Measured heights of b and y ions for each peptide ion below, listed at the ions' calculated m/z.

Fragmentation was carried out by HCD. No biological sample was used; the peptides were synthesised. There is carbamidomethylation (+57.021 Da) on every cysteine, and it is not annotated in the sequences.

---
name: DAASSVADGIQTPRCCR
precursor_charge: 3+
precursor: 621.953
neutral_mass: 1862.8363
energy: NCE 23
mz: [175.119, 187.071, 258.108, 345.140, 425.195, 432.173, 489.224, 531.241, 545.766, 574.277, 602.278, 631.790, 667.309, 716.843, 760.359, 803.875, 839.393]
intensity: [2, 31, 24, 14, 4, 4, 7, 5, 2, 23, 6, 29, 100, 41, 64, 79, 29]
label: ["y1", "b2", "b3", "b4", "y6^2", "b5", "y7^2", "b6", "y8^2", "y9^2", "b7", "y10^2", "y11^2", "y12^2", "y13^2", "y14^2", "y15^2"]

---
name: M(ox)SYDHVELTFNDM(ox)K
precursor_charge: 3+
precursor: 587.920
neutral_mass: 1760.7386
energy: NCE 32
mz: [147.113, 235.075, 294.148, 325.616, 335.647, 375.150, 386.171, 398.138, 409.175, 439.671, 496.213, 513.165, 523.218, 546.737, 625.298, 650.224, 670.286, 682.811, 749.292, 764.343, 771.334, 807.859, 878.335, 884.418, 991.419, 1013.461, 1092.467, 1112.529, 1468.605]
intensity: [36, 22, 100, 14, 15, 6, 13, 10, 33, 27, 5, 30, 86, 5, 19, 42, 97, 11, 11, 15, 83, 21, 39, 38, 14, 41, 4, 11, 2]
label: ["y1", "b2", "y2", "b5^2", "y5^2", "b6^2", "y6^2", "b3", "y3", "b7^2", "b8^2", "b4", "y4", "b9^2", "y10^2", "b5", "y5", "y11^2", "b6", "y12^2", "y6", "y13^2", "b7", "y7", "b8", "y8", "b9", "y9", "b12"]

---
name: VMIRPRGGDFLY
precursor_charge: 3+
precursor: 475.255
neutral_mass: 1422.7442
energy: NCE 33
mz: [182.081, 231.116, 295.165, 377.231, 442.234, 491.766, 500.301, 565.300, 597.325, 621.842, 662.845, 1129.594]
intensity: [17, 1, 1, 1, 1, 100, 1, 25, 1, 10, 1, 1]
label: ["y1", "b2", "y2", "b6^2", "y3", "b9^2", "b4", "b10^2", "y10^2", "b11^2", "y11^2", "b10"]

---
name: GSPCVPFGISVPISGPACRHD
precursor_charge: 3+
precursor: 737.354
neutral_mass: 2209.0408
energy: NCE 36
mz: [145.061, 378.166, 402.144, 450.193, 501.213, 506.735, 555.261, 587.235, 648.312, 755.325, 812.347, 855.425, 899.379, 1012.463, 1109.516, 1208.584, 1295.616, 1465.722]
intensity: [4, 4, 6, 6, 3, 3, 16, 4, 7, 9, 12, 7, 33, 7, 100, 4, 19, 6]
label: ["b2", "y6^2", "b4", "y8^2", "b5", "y9^2", "y10^2", "y4", "y12^2", "y6", "y7", "y16^2", "y8", "y9", "y10", "y11", "y12", "y14"]

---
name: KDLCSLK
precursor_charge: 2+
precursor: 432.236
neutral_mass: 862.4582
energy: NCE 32
mz: [147.113, 260.197, 347.229, 357.213, 507.260, 620.344, 717.360, 735.371]
intensity: [100, 11, 9, 12, 9, 22, 7, 52]
label: ["y1", "y2", "y3", "b3", "y4", "y5", "b6", "y6"]

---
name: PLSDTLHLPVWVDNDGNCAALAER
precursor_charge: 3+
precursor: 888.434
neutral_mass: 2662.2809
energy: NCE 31
mz: [175.119, 211.144, 298.176, 304.162, 375.199, 382.701, 395.697, 413.203, 439.243, 487.769, 488.283, 514.251, 537.303, 559.320, 627.335, 630.343, 630.357, 653.278, 679.877, 702.812, 737.390, 764.394, 790.388, 794.412, 795.852, 851.925, 877.478, 880.436, 893.912, 904.431, 937.458, 950.455, 961.452, 974.531, 1017.473, 1073.599, 1076.479, 1190.522, 1227.079, 1259.678, 1283.621, 1305.549, 1358.747, 1404.617, 1473.774, 1590.697, 1786.818]
intensity: [36, 36, 11, 20, 55, 25, 4, 11, 27, 18, 46, 6, 50, 51, 11, 78, 78, 3, 11, 3, 12, 54, 50, 3, 5, 4, 100, 4, 12, 21, 3, 6, 79, 6, 7, 62, 35, 42, 15, 25, 5, 84, 9, 28, 6, 11, 10]
label: ["y1", "b2", "b3", "y2", "y3", "b7^2", "y7^2", "b4", "b8^2", "b9^2", "y4", "b5", "b10^2", "y5", "b6", "b11^2", "y6", "y12^2", "b12^2", "y13^2", "b13^2", "b7", "y7", "b14^2", "y14^2", "b15^2", "b8", "b16^2", "y16^2", "y8", "b17^2", "y17^2", "y9", "b9", "b18^2", "b10", "y10", "y11", "y22^2", "b11", "y23^2", "y12", "b12", "y13", "b13", "y14", "y16"]

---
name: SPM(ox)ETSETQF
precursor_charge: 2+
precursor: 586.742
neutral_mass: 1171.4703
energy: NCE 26
mz: [166.086, 185.092, 294.145, 395.193, 461.170, 562.218, 649.250, 778.292, 879.340, 1007.399]
intensity: [100, 5, 24, 8, 13, 41, 16, 76, 35, 38]
label: ["y1", "b2", "y2", "y3", "b4", "b5", "b6", "b7", "b8", "b9"]

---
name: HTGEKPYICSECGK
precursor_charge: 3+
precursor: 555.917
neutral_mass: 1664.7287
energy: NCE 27
mz: [147.113, 204.134, 239.114, 364.165, 407.198, 463.740, 557.239, 580.240, 621.286, 651.793, 714.318, 740.270, 764.842, 853.354, 1113.470]
intensity: [12, 8, 19, 15, 7, 12, 100, 10, 8, 12, 31, 25, 51, 11, 12]
label: ["y1", "y2", "b2", "y3", "b7^2", "b8^2", "y9^2", "y5", "y10^2", "b11^2", "y12^2", "y6", "y13^2", "y7", "y9"]

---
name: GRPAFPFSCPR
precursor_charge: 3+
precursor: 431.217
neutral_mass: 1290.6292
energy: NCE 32
mz: [175.119, 214.130, 216.605, 260.121, 265.148, 272.172, 311.183, 313.674, 333.655, 382.181, 382.220, 387.208, 432.202, 519.234, 529.288, 626.341, 666.303, 763.356, 773.409]
intensity: [12, 10, 1, 1, 5, 16, 2, 10, 1, 9, 36, 1, 10, 100, 100, 1, 62, 33, 2]
label: ["y1", "b2", "y3^2", "y4^2", "b5^2", "y2", "b3", "b6^2", "y5^2", "y6^2", "b4", "b7^2", "y3", "y4", "b5", "b6", "y5", "y6", "b7"]

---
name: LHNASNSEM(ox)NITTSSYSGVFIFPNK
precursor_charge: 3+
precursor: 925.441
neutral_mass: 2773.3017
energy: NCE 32
mz: [147.113, 251.150, 261.156, 358.208, 362.672, 365.193, 427.194, 436.230, 500.711, 505.277, 523.262, 557.733, 614.275, 618.361, 637.305, 664.799, 715.322, 724.337, 765.429, 802.354, 853.380, 864.498, 921.519, 1000.415, 1008.551, 1114.458, 1171.615, 1227.542, 1258.647, 1328.590, 1345.679, 1446.726, 1547.774]
intensity: [8, 41, 19, 100, 2, 11, 3, 10, 6, 75, 6, 16, 12, 12, 14, 8, 3, 9, 21, 3, 17, 4, 15, 14, 24, 29, 13, 20, 9, 5, 12, 9, 12]
label: ["y1", "b2", "y2", "y3", "b7^2", "b3", "b8^2", "b4", "b9^2", "y4", "b5", "b10^2", "b11^2", "y5", "b6", "b12^2", "b13^2", "b7", "y6", "b15^2", "b8", "y7", "y8", "b9", "y9", "b10", "y10", "b11", "y11", "b12", "y12", "y13", "y14"]

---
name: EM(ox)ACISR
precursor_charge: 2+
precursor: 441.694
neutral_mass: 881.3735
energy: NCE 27
mz: [175.119, 262.151, 277.085, 303.655, 375.235, 377.173, 535.266, 606.303]
intensity: [15, 54, 7, 2, 37, 7, 51, 100]
label: ["y1", "y2", "b2", "y5^2", "y3", "y6^2", "y4", "y5"]